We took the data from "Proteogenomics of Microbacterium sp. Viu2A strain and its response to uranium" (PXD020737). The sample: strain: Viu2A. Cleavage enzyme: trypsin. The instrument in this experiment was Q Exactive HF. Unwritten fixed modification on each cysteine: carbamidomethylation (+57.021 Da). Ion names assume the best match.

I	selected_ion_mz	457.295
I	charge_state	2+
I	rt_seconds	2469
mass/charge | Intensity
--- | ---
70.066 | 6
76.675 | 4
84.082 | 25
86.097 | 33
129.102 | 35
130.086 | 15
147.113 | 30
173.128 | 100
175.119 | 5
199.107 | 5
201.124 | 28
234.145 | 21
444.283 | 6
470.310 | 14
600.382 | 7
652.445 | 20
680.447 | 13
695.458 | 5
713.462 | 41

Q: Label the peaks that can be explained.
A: 147.113 = y1+ | 234.145 = y2+ | 444.283 = y4+ | 600.382 = y5+ | 713.462 = y6+ | 201.124 = b2+ | 470.310 = b4+ | 680.447 = b6+ | 129.102 = y1-H2O+ | 130.086 = y1-NH3+ | 695.458 = y6-H2O+ | 173.128 = a2+ | 70.066 = imm P | 84.082 = imm K-NH3 | 86.097 = imm L/I

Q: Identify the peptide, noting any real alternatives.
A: SLLRPLSK
How sure: 99%

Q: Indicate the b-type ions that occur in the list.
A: b2, b4 and b6.

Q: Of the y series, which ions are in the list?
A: y1, y2, y4, y5 and y6.

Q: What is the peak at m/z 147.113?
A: m/z 147.113 is assigned as y1+, that is, the last residue (K), charge 1+.